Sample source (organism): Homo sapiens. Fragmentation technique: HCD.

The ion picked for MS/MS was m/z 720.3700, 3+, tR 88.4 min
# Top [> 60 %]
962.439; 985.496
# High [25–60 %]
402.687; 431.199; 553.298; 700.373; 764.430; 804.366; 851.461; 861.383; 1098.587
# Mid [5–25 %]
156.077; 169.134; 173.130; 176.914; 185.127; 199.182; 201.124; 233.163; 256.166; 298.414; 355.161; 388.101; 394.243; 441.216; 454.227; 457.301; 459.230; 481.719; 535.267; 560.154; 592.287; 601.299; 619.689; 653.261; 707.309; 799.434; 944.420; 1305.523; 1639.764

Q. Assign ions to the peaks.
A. 156.077 = y1 +H; 535.267 = y4 +HLE; 592.287 = y5 +G; 707.309 = y6 +N(deam); 804.366 = y7 +P; 402.687 = y7²⁺; 861.383 = y8 +G; 431.199 = y8²⁺; 962.439 = y9 +T; 481.719 = y9²⁺; 454.227 = b4; 553.298 = b5 +V; 700.373 = b6 +F; 799.434 = b7 +V; 985.496 = b9 +AD; 1098.587 = b10 +L; 944.420 = y9-H2O; 169.134 = a2; 173.130 = int VT-CO; 201.124 = int VT; 355.161 = int PEQ; 601.299 = int PEQVF

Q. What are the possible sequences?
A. VPEQVFVADLVTGPN(deam)GHLEH - firm

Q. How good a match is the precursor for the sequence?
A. Calculated m/z 720.3638 implies an error of +8.6 ppm.